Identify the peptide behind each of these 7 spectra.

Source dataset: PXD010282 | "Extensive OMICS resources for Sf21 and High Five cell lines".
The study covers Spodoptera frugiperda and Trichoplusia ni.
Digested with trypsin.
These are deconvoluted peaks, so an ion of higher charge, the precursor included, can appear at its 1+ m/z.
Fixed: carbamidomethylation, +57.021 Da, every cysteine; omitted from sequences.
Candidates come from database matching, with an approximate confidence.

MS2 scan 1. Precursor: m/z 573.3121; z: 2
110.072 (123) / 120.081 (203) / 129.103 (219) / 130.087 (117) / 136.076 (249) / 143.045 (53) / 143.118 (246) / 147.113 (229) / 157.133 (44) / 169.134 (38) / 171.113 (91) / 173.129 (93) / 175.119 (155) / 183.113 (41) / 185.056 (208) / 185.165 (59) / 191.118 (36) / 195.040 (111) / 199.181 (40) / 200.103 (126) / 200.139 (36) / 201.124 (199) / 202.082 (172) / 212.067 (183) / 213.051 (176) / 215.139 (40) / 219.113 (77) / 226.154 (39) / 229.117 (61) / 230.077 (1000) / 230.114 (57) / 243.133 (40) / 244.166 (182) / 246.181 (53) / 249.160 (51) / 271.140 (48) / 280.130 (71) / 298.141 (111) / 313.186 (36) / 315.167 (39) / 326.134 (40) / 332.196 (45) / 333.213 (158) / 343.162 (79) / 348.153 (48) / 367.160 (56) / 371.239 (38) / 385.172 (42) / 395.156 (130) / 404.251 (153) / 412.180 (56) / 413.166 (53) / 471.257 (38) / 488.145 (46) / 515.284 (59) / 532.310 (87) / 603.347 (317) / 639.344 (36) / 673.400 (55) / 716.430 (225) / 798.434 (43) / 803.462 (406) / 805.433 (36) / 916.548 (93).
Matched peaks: 147.113 is y1+; 246.181 is y2+; 333.213 is y3+; 404.251 is y4+; 532.310 is y5+; 603.347 is y6+; 716.430 is y7+; 803.462 is y8+; 916.548 is y9+; 230.077 is b2+; 343.162 is b3+; 129.103 is y1-H2O+; 130.087 is y1-NH3+; 515.284 is y5-NH3+; 212.067 is b2-H2O+; 213.051 is b2-NH3+; 326.134 is b3-NH3+; 412.180 is b4-H2O+; 413.166 is b4-NH3+; 202.082 is a2+; 315.167 is a3+; 173.129 is LS-CO internal; 183.113 is LS-H2O internal; 200.103 is AQ internal; 201.124 is LS internal; 271.140 is AQA internal; 313.186 is LAQ internal
Likeliest peptide: DNLSLAQASVK, 99%
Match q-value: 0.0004
Precursor neutral mass: 1144.610 Da

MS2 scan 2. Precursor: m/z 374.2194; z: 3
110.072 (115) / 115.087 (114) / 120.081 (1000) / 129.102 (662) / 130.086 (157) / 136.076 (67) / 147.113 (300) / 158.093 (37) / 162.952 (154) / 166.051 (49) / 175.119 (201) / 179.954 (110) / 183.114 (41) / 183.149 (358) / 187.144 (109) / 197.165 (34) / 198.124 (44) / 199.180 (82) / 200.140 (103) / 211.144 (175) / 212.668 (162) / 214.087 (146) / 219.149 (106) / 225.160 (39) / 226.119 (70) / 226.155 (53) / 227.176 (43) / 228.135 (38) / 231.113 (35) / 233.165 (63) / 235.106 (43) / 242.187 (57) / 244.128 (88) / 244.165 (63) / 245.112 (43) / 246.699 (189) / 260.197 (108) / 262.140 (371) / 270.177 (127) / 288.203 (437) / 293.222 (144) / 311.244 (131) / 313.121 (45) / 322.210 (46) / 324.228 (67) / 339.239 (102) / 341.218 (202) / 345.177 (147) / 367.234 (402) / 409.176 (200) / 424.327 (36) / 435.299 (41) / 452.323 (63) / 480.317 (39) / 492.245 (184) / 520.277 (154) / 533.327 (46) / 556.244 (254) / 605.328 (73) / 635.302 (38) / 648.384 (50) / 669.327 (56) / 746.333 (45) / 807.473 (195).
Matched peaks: 147.113 is y1+; 262.140 is y2+; 409.176 is y3+; 556.244 is y4+; 669.327 is y5+; 242.187 is b2+; 339.239 is b3+; 452.323 is b4+; 129.102 is y1-H2O+; 130.086 is y1-NH3+; 244.128 is y2-H2O+; 245.112 is y2-NH3+; 345.177 is y3-CH4SO+; 492.245 is y4-CH4SO+; 605.328 is y5-CH4SO+; 225.160 is b2-NH3+; 322.210 is b3-NH3+; 435.299 is b4-NH3+; 311.244 is a3+; 424.327 is a4+; 324.228 is PIL internal; 120.081 is imm(F)
Likeliest peptide: IKPILFM[Oxidation]N[Deamidated]K, 99%
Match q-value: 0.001
Precursor neutral mass: 1119.636 Da

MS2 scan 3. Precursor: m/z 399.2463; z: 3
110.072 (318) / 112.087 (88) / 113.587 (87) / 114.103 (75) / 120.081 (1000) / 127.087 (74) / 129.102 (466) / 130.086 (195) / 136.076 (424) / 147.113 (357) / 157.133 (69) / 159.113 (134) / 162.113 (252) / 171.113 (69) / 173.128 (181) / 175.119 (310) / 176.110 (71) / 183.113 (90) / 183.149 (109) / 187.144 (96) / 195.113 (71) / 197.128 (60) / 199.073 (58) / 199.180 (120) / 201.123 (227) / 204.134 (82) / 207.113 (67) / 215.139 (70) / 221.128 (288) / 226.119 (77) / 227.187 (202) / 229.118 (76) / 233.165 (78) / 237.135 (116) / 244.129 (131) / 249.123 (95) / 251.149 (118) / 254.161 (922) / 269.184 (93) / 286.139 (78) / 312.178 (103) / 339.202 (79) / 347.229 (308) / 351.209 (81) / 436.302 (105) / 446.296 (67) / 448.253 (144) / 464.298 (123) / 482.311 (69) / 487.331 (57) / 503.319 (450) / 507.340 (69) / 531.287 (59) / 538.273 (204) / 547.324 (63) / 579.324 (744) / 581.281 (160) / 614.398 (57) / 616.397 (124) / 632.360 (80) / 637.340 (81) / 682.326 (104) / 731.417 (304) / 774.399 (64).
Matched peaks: 147.113 is y1+; 347.229 is y3+; 446.296 is y4+; 503.319 is y5+; 616.397 is y6+; 254.161 is b2+; 176.110 is b3++; 464.298 is b4+; 579.324 is b5+; 129.102 is y1-H2O+; 130.086 is y1-NH3+; 215.139 is y4-NH3++; 237.135 is b2-NH3+; 436.302 is a4+; 226.119 is GVS-H2O internal; 244.129 is GVS internal; 286.139 is DLG internal; 112.087 is imm(R-NH3)
Likeliest peptide: RPPIDLGVSIK selected as M+1, 99%
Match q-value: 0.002
Precursor neutral mass: 1194.717 Da (M+1 peak)

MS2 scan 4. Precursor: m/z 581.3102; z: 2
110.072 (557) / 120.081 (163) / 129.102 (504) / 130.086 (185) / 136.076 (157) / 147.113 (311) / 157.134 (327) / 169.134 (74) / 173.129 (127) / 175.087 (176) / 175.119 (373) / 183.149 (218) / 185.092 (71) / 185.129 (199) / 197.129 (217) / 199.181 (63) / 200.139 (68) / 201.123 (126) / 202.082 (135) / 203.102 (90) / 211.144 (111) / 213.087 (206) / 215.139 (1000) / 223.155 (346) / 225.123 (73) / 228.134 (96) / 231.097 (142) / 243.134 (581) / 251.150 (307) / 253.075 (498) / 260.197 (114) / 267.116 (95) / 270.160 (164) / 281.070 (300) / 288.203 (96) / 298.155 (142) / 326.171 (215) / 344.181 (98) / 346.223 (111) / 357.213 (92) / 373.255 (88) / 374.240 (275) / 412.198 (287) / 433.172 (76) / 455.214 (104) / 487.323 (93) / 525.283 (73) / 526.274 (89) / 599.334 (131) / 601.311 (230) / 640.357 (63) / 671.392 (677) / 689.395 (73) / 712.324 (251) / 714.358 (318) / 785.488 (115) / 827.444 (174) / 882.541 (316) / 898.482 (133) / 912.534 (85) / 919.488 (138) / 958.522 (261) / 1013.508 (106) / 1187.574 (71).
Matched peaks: 147.113 is y1+; 260.197 is y2+; 374.240 is y3+; 487.323 is y4+; 689.395 is y5+; 919.488 is y7+; 243.134 is b2+; 344.181 is b3+; 129.102 is y1-H2O+; 130.086 is y1-NH3+; 357.213 is y3-NH3+; 225.123 is b2-H2O+; 326.171 is b3-H2O+; 455.214 is b4-H2O+; 215.139 is a2+; 433.172 is TEW[Oxidation] internal
Likeliest peptide: LETEW[Oxidation]INLK, 90%
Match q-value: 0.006
Precursor neutral mass: 1160.606 Da

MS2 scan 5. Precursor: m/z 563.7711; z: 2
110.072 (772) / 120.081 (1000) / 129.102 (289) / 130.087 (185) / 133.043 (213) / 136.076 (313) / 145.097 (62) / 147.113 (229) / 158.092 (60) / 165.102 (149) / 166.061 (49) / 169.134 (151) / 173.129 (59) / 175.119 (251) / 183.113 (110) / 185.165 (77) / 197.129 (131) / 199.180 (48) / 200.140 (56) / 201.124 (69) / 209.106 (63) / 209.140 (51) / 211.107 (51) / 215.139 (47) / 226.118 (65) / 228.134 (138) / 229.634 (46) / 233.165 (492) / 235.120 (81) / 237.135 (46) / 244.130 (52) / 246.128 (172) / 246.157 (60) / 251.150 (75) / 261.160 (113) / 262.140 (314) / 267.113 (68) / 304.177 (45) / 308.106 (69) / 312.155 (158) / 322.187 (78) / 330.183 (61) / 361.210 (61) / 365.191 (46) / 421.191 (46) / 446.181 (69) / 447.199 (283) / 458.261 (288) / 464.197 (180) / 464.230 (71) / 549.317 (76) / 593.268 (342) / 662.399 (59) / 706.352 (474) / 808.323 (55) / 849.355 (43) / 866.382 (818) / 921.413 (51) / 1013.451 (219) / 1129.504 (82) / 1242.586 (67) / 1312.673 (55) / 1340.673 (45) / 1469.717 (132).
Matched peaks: 175.119 is y1+; 246.157 is y2+; 464.230 is y3+; 593.268 is y4+; 706.352 is y5+; 866.382 is y6+; 1013.451 is y7+; 261.160 is b2+; 421.191 is b3+; 158.092 is y1-NH3+; 447.199 is y3-NH3+; 849.355 is y6-NH3+; 233.165 is a2+; 308.106 is FC internal; 120.081 is imm(F); 133.043 is imm(C(cam))
Likeliest peptide: IFCLEW[Dioxidation]AR, 90%
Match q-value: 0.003
Precursor neutral mass: 1125.528 Da

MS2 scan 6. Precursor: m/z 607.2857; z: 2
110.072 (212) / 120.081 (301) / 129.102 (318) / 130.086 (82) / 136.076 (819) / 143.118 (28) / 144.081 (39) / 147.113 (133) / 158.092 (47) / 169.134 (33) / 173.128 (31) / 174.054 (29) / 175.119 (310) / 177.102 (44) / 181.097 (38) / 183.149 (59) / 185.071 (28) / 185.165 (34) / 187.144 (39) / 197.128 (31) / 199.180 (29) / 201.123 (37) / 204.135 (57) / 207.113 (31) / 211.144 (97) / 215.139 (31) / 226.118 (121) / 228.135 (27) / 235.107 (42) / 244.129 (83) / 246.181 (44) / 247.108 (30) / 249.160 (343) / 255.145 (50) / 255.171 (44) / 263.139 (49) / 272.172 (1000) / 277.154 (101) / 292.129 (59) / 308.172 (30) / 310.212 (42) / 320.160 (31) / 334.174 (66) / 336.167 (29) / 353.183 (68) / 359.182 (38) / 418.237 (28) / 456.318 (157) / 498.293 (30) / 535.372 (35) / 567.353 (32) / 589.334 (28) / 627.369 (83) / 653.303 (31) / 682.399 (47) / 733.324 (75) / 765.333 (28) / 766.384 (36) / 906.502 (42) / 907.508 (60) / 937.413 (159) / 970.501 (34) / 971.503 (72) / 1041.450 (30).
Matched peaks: 175.119 is y1+; 272.172 is y2+; 733.324 is y6+; 937.413 is y8+; 277.154 is b2+; 334.174 is b3+; 158.092 is y1-NH3+; 255.145 is y2-NH3+; 249.160 is a2+; 120.081 is imm(F); 136.076 is imm(Y)
Likeliest peptide: YLGFGAW[Dioxidation]DPR, 85%
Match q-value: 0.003
Precursor neutral mass: 1212.557 Da

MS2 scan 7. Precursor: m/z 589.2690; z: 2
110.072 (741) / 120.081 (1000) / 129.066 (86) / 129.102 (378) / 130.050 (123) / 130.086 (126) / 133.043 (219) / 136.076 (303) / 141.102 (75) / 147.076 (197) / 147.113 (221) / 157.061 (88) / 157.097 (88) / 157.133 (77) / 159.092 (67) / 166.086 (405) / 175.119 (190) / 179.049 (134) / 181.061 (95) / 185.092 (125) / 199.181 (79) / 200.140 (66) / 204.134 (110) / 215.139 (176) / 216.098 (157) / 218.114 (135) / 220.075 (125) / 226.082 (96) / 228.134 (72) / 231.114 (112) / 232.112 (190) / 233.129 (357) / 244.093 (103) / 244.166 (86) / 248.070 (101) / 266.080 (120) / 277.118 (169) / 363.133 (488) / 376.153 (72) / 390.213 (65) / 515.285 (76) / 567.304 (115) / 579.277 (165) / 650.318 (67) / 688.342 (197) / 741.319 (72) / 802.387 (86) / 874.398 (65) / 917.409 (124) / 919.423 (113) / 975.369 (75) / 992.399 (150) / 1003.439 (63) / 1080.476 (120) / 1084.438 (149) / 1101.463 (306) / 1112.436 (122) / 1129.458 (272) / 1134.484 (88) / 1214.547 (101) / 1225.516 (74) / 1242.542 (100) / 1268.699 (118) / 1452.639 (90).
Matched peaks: 147.113 is y1+; 204.134 is y2+; 390.213 is y3+; 688.342 is y6+; 802.387 is y7+; 917.409 is y8+; 1080.476 is y9+; 376.153 is b3+; 129.102 is y1-H2O+; 130.086 is y1-NH3+; 233.129 is a2+; 136.076 is imm(Y); 159.092 is imm(W)
Likeliest peptide: PYDNPNSWGK, 95%
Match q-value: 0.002
Precursor neutral mass: 1176.523 Da